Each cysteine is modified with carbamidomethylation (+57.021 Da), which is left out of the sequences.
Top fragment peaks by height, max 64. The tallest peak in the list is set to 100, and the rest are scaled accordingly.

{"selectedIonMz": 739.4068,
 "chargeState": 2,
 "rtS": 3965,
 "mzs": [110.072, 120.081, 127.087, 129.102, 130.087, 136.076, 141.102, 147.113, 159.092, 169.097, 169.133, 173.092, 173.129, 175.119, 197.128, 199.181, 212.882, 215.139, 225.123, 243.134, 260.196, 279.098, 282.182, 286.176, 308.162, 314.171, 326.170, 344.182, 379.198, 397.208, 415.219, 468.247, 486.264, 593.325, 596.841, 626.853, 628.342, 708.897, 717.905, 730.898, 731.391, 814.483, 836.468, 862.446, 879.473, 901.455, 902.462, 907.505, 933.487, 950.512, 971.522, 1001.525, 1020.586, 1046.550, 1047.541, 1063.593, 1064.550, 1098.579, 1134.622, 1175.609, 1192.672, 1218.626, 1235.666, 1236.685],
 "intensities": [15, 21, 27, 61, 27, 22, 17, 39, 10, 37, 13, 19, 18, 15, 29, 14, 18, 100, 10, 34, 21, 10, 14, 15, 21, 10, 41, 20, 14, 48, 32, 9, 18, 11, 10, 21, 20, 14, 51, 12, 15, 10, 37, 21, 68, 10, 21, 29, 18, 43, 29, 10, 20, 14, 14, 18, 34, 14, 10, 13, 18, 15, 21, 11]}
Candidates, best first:
- TELAISQFREKR, 90%
- TLEAISQFREKR, 5%
These differ by one swap of neighbours.
PTMs: none; Chemical formula: C64H108N20O20; Theoretical neutral mass: 1476.8049 Da; Bond coverage: 6 of 11; Source protein: C2H2-type domain-containing protein (DPMN_179866, A0A9D4EFK2)
Assigned peaks, taking the likeliest candidate: {"120.08": "immonium F", "175.12": "y1", "314.17": "internal ELA", "326.17": "b3-18", "344.18": "b3", "397.21": "b4-18", "415.22": "b4", "730.90": "parent-17^2", "933.49": "y7-17", "950.51": "y7", "1046.55": "b9", "1063.59": "y8", "1134.62": "y9", "1175.61": "b10"}

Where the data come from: Material from Dreissena polymorpha was analysed. The digestion used trypsin. Instrument: Q Exactive HF.